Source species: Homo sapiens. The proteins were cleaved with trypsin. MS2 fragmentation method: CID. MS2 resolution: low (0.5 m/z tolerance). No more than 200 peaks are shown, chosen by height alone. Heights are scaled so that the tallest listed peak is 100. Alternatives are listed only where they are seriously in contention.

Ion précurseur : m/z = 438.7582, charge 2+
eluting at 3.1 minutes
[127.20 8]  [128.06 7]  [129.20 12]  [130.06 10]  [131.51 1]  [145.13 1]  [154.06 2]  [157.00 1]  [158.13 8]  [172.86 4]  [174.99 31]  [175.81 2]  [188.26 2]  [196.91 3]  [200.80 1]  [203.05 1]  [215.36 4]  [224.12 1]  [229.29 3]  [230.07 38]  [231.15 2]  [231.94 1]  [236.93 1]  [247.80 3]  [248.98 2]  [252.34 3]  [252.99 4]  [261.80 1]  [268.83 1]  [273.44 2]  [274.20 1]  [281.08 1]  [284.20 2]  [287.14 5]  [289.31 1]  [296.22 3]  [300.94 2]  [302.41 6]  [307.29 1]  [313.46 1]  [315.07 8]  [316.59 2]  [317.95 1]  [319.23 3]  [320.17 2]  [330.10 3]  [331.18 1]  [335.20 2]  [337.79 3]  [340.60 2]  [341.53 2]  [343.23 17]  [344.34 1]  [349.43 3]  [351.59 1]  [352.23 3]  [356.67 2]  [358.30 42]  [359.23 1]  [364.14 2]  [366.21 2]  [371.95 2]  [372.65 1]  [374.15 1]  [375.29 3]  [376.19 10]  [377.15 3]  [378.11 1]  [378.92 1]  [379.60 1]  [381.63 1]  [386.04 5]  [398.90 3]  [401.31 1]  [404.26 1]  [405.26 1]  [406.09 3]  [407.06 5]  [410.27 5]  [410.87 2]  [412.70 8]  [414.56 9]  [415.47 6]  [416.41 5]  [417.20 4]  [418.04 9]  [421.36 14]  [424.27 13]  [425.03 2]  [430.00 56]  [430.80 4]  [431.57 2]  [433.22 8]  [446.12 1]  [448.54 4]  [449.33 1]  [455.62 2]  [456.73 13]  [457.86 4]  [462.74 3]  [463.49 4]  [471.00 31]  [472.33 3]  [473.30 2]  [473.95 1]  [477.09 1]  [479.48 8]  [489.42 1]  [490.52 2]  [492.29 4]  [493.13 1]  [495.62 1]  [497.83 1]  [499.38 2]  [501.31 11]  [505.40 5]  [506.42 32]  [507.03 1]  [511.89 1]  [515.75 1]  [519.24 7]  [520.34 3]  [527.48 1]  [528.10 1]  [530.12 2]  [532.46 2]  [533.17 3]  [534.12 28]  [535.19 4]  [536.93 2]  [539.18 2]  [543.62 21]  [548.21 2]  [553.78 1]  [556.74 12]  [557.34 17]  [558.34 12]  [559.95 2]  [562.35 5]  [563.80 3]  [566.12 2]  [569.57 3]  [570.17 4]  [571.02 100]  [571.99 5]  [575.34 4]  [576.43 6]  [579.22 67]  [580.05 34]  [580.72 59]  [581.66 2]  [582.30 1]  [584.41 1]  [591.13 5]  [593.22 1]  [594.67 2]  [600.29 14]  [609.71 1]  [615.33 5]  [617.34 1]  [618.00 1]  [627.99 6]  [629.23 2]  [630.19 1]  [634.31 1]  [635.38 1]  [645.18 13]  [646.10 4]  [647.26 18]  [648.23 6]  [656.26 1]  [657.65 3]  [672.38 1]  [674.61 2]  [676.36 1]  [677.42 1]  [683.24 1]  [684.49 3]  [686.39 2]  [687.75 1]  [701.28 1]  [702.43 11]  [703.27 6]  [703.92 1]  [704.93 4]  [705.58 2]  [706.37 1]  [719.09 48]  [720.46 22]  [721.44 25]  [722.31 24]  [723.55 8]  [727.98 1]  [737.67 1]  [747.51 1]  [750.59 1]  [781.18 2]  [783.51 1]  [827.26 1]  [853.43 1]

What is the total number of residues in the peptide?
7 residues long.

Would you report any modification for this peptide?
Yes, report a TMT 6/10/11-plex tag on the N-terminus.

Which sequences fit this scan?
(tmt)-LAGSSGR - 95%

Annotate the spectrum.
174.99 = y1 | 315.07 = a1 | 343.23 = b1 | 406.09 = y4 | 430.00 = precursor-H2O++ | 471.00 = b3 | 534.12 = y6 | 535.19 = y6 isotope | 645.18 = b5 | 646.10 = b5 isotope | 702.43 = b6

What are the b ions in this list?
b1, b3, b5 and b6.

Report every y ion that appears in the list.
y1, y4 and y6.